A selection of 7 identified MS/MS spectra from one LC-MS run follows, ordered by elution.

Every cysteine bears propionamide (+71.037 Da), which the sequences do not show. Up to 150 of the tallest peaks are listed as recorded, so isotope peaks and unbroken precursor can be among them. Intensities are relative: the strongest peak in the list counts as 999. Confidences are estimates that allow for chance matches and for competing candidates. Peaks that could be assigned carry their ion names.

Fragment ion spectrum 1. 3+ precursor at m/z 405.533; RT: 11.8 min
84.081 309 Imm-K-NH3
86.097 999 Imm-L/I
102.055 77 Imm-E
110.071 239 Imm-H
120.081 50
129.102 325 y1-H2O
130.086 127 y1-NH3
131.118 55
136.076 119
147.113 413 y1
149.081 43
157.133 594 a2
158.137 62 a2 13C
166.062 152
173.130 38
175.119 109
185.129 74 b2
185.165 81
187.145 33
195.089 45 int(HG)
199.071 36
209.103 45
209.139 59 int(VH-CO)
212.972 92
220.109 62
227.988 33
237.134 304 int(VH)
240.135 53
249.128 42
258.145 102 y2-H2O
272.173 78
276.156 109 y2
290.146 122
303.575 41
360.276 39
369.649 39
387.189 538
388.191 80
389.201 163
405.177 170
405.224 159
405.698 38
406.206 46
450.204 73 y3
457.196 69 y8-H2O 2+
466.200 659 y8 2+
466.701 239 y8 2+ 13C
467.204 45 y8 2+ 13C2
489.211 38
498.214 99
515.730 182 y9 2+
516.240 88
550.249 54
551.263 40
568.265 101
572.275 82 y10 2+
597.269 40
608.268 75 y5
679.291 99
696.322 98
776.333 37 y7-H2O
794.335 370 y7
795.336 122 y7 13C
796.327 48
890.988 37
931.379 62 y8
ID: ALVHGEGTCEK
Certainty: 0.99
Calculated mass: 1213.5761 Da

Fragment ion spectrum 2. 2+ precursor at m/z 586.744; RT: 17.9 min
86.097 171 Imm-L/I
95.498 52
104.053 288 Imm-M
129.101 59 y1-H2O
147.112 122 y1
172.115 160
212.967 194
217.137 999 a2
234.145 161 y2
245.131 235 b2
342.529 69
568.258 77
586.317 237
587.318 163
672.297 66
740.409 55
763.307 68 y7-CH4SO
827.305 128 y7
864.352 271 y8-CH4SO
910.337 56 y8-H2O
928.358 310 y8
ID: MLTSM[Oxidation]DEDSK
Certainty: 0.90
Calculated mass: 1171.4737 Da

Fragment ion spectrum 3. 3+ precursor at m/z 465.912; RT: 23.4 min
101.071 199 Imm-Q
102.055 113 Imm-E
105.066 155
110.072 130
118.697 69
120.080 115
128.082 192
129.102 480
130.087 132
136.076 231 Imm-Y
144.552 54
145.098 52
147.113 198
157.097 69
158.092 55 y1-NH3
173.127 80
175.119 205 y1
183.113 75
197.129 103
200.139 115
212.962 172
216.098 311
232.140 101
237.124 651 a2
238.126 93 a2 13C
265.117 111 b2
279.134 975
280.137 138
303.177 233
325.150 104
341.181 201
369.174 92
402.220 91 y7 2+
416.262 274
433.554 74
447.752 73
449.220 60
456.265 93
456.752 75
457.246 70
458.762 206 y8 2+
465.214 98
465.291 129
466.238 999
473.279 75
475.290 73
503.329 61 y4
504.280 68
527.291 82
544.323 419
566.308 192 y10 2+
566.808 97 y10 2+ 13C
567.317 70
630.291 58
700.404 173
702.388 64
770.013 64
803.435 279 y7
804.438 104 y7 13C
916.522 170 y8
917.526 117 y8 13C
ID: TYSQIGNEVTKR
Certainty: 0.90
Calculated mass: 1394.7154 Da
Likely co-fragmented peptide: ETGVQIAGR, charge 2, m/z 465.75; its peaks: y2 232.140, y3 303.177, y4 416.262, y5 544.323, y7 700.404

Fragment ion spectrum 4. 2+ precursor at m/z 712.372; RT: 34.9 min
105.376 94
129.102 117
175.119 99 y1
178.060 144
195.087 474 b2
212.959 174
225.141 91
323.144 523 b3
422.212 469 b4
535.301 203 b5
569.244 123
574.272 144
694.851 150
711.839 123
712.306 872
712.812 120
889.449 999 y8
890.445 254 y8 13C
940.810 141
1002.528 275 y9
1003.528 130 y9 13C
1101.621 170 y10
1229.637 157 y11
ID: GHQVIPAAQEAFR
Certainty: 0.90
Calculated mass: 1422.7368 Da

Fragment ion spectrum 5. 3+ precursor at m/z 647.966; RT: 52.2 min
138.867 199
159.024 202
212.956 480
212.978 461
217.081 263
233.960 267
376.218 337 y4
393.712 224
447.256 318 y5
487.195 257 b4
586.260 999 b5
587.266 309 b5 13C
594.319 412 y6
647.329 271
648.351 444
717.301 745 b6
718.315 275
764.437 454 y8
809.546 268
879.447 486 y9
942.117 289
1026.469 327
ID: HADYVMAQM[Oxidation]DGLFAGATK
Certainty: 0.85
Close rivals: something unlisted, probability 0.15
Calculated mass: 1940.8761 Da

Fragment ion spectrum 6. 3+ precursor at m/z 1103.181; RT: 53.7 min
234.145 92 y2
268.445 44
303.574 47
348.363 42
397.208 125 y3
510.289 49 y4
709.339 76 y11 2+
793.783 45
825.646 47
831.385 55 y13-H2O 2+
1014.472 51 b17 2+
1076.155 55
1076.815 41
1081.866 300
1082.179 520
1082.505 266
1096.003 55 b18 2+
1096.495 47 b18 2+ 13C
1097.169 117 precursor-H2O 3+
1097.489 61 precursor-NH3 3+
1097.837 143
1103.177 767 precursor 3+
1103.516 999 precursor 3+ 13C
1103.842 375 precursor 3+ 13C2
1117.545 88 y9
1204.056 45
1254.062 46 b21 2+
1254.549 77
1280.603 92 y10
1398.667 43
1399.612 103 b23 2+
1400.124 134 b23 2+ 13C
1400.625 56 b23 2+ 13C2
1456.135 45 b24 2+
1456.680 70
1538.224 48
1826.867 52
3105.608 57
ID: TVVIRPQEQEM[Oxidation]ADDFDHYTNTYQIYSK
Certainty: 0.90
Calculated mass: 3306.5139 Da

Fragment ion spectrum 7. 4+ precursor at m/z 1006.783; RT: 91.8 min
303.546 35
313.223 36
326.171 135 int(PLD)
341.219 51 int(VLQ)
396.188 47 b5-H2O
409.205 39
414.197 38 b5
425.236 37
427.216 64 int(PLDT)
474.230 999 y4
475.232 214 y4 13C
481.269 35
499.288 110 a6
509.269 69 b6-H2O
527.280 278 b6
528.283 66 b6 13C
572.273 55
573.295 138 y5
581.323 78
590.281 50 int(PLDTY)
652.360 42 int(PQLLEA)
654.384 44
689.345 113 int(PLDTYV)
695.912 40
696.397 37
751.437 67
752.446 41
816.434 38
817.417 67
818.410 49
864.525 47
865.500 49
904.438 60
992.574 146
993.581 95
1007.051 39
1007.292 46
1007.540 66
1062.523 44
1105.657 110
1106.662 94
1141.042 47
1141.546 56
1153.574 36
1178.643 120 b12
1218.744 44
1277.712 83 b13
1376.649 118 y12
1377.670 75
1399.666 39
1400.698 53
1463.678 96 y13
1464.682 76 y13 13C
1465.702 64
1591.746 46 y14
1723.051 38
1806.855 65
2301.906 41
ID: ADGLGIPQLLEAVLQLLPLDTYVQSPAM[Oxidation]VM[Oxidation]ELVPSDR
Certainty: 0.90
Calculated mass: 4023.0948 Da

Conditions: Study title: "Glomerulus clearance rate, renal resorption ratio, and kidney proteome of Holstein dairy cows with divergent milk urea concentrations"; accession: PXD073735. The sample under study is from Bos taurus. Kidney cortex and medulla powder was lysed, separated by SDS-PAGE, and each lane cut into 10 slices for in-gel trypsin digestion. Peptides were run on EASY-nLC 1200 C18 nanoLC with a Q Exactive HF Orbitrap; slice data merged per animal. Experimental condition: strain: German Holstein; material: kidney cortex and medulla; medium: total mixed ration, 15% crude protein. The digesting enzyme was trypsin. Data acquired on Q Exactive HF.